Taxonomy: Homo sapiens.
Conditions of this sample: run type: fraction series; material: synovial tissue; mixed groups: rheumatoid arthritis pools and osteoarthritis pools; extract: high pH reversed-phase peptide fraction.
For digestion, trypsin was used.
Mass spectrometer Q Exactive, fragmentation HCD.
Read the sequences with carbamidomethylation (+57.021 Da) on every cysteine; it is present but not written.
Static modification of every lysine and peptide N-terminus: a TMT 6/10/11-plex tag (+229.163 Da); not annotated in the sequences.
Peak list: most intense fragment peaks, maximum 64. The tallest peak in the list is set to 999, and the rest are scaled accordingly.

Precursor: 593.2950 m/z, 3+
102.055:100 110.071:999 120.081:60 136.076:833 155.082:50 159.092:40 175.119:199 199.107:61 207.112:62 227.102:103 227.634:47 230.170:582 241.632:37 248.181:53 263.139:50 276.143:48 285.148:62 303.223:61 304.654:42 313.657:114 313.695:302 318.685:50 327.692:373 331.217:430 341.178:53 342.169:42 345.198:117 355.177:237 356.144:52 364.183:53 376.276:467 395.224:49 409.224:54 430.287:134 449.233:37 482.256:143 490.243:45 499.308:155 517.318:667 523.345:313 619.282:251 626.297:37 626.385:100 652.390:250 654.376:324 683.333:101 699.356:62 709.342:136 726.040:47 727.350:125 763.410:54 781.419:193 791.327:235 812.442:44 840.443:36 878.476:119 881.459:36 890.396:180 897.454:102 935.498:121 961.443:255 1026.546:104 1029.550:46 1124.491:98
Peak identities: {"175.119": "y1 +R", "490.243": "y3 +WE", "619.282": "y4 +E", "791.327": "y6 +GD", "890.396": "y7 +V", "961.443": "y8 +A", "1124.491": "y9 +Y", "331.217": "b1 +T", "430.287": "b2 +V", "517.318": "b3 +S", "654.376": "b4 +H", "327.692": "b4++", "409.224": "b5++ +Y", "499.308": "b3-H2O", "318.685": "b4-H2O++", "1026.546": "b8-H2O", "303.223": "a1", "626.385": "a4", "102.055": "Imm-E", "110.071": "Imm-H", "136.076": "Imm-Y", "159.092": "Imm-W", "230.170": "whole tag"}
Peptide: TVSHYAVGDEWER, probability 99%
Molecular formula: C76[13C]4H117N20[15N]O25
Theoretical neutral mass: 1776.8634 Da
Mass error: -0.1 ppm
Observed mass: 1776.863 Da
Specificity: one end was not made by the enzyme
Residues the ladder does not order: G8-D9, W11-E12